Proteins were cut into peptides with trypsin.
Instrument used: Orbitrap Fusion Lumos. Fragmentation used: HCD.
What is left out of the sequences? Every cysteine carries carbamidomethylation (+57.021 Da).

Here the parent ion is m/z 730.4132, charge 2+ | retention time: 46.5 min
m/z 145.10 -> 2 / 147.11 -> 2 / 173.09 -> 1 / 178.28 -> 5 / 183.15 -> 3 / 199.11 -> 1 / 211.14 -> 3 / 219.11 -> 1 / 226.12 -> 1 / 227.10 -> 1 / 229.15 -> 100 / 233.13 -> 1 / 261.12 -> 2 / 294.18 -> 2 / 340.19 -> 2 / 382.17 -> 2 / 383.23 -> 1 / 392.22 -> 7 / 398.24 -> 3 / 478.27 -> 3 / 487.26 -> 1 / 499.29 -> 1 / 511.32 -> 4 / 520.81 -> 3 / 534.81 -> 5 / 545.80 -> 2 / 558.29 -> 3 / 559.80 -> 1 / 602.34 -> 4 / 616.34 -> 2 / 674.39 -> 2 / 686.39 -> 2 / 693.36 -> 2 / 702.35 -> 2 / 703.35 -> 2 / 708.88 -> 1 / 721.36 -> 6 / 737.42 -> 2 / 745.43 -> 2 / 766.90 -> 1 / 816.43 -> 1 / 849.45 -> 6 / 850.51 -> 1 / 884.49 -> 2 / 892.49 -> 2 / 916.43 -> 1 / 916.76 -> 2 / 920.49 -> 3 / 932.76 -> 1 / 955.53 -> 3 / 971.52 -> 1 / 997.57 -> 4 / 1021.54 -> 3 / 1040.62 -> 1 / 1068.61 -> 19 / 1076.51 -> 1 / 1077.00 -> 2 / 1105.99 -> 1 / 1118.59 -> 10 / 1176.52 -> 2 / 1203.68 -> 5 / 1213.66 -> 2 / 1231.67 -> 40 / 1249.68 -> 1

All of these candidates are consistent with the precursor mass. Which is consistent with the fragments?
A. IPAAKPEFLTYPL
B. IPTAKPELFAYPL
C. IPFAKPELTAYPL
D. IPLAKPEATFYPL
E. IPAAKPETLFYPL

Answer: B

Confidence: 99%
Assignments: 229.15: y2, 1231.67: b11, 1068.61: b10, 392.22: y3, 721.36: internal-PELFAY, 1203.68: a11, 534.81: b10^2, 511.32: b5, 997.57: b9, 183.15: a2, 398.24: internal-PTAK, 558.29: internal-PELFA, 211.14: b2, 1213.66: b11-18, 737.42: b7, 616.34: b11^2, 382.17: internal-FAY, 145.10: internal-TA-28, 340.19: internal-PEL, 294.18: b3-18, 261.12: internal-YP, 1249.68: y11, 487.26: internal-PELF, 199.11: internal-PT, 850.51: b8, 233.13: internal-YP-28, 227.10: internal-PE, 383.23: b4, 499.29: b9^2, 173.09: internal-TA, 1040.62: a10, 219.11: internal-FA